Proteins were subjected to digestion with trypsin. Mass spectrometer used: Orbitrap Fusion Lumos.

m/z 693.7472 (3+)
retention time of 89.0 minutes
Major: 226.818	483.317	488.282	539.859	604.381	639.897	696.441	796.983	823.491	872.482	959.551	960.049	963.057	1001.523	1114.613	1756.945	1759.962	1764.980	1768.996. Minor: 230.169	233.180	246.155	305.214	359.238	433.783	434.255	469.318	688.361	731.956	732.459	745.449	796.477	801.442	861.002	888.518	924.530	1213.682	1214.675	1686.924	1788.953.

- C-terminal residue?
  Arginine, R.

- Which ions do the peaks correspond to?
  246.155: y2 | 359.238: y3 | 488.282: y4 | 688.361: y6 | 801.442: y7 | 872.482: y8 | 1001.523: y9 | 1114.613: y10 | 1213.682: y11 | 823.491: y12 2+ | 434.255: b1 | 433.783: b2 2+ | 483.317: b3 2+ | 539.859: b4 2+ | 604.381: b5 2+ | 639.897: b6 2+ | 696.441: b7 2+ | 731.956: b8 2+ | 796.477: b9 2+ | 861.002: b10 2+ | 305.214: intact tag | 732.459: b8 2+ isotope | 796.983: b9 2+ isotope

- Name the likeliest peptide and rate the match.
  [TMTpro]-EK[TMTpro]VLEALAEELAR (0.99)